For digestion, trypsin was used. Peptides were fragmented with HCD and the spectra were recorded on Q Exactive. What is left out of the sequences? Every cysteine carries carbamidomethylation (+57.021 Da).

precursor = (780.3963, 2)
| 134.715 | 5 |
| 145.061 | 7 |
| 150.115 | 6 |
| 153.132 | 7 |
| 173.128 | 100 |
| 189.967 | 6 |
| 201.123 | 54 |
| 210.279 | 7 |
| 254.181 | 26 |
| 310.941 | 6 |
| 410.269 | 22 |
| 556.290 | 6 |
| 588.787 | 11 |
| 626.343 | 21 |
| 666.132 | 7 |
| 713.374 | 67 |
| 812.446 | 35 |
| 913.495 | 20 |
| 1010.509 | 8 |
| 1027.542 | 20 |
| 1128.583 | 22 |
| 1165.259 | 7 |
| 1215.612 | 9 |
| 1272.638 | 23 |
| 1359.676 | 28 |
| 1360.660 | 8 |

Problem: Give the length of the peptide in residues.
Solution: Peptide length = 16 residues.

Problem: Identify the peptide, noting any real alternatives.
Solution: SLSGSTNTVSSEGVTK(+6) (99%)

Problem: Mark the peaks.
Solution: a2 = 173.128; y7 = 713.374; b2 = 201.123; y8 = 812.446; y14 = 1359.676; y2 = 254.181; y13 = 1272.638; y4 = 410.269; y11 = 1128.583; y6 = 626.343; y9 = 913.495; y10 = 1027.542; y12 = 1215.612; y10-NH3 = 1010.509; y1 = 153.132; internal SG = 145.061; y11-NH3(2+) = 556.290

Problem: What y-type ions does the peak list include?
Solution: y1, y2, y4, y6, y7, y8, y9, y10, y11, y12, y13 and y14.